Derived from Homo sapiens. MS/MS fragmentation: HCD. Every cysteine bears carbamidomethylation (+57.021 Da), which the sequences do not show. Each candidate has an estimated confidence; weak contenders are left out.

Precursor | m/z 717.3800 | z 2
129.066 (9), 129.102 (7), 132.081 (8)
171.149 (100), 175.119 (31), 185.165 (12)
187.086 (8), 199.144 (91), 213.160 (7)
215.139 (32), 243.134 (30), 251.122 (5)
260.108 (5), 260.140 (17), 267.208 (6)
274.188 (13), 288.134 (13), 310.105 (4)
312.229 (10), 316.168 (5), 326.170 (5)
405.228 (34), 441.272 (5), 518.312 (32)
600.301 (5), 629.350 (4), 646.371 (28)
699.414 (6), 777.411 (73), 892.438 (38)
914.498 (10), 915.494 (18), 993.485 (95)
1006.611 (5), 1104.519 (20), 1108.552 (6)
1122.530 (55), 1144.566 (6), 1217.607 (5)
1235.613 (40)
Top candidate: VVIETDMQIMVR
P(correct): 99%
Also possible: n/a
PTMs: none
Elemental formula: C61H108N16O19S2
Theoretical neutral mass: 1432.7418 Da
From protein: Nucleotide exchange factor SIL1 (SIL1, Q9H173)
Location: 176-187
Species: Homo sapiens
Neutral mass: 1432.745 Da
Ion assignments:
175.119  y1
274.188  y2
405.228  y3
518.312  y4
646.371  y5
777.411  y6
892.438  y7
993.485  y8
1122.530  y9
1235.613  y10
199.144  b2
312.229  b3
441.272  b4
629.350  y5-NH3
1104.519  y9-H2O
1217.607  y10-H2O
171.149  a2
185.165  internal VI-CO
213.160  internal VI
215.139  internal IE-CO
243.134  internal IE
260.108  internal MQ